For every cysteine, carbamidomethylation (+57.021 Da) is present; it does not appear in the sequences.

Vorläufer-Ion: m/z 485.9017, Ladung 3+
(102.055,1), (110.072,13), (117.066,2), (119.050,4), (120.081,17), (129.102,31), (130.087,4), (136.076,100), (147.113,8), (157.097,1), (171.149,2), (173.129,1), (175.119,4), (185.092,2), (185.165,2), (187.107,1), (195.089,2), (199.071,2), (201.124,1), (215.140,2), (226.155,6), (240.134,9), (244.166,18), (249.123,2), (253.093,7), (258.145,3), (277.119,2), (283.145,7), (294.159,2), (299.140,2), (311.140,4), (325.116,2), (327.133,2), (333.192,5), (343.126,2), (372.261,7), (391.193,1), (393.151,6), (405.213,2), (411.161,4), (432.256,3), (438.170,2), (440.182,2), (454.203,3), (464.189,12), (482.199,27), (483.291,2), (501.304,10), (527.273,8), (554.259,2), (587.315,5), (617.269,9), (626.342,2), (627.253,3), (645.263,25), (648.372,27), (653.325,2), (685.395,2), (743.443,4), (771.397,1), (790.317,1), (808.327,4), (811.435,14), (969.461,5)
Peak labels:
147.113,y1 +K
244.166,y2 +P
372.261,y3 +K
501.304,y4 +E
648.372,y5 +F
811.435,y6 +Y
253.093,b2 +HD
411.161,b4 +GT
482.199,b5 +A
645.263,b6 +Y
808.327,b7 +Y
129.102,y1-H2O
130.087,y1-NH3
226.155,y2-H2O
483.291,y4-H2O
393.151,b4-H2O
464.189,b5-H2O
627.253,b6-H2O
790.317,b7-H2O
454.203,a5
617.269,a6
240.134,int EK-H2O
249.123,int FE-CO
258.145,int EK
277.119,int FE
283.145,int YF-CO
299.140,int YY-CO
311.140,int YF
327.133,int YY
405.213,int FEK
440.182,int YFE
102.055,imm. E
110.072,imm. H
120.081,imm. F
136.076,imm. Y
Possible sequences:
- HDGTAYYFEKPK | 99%
Mods: none; Molecular formula: C68H94N16O20; Monoisotopic mass: 1454.6830 Da; Share of listed intensity explained: 84%; Bonds covered: 9 of 11

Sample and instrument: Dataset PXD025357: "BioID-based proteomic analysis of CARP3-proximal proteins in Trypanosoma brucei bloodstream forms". The sample comes from Trypanosoma brucei. Digestion: trypsin. Acquired on Q Exactive. Fragment peaks have been charge-reduced to 1+ wherever their charge could be determined.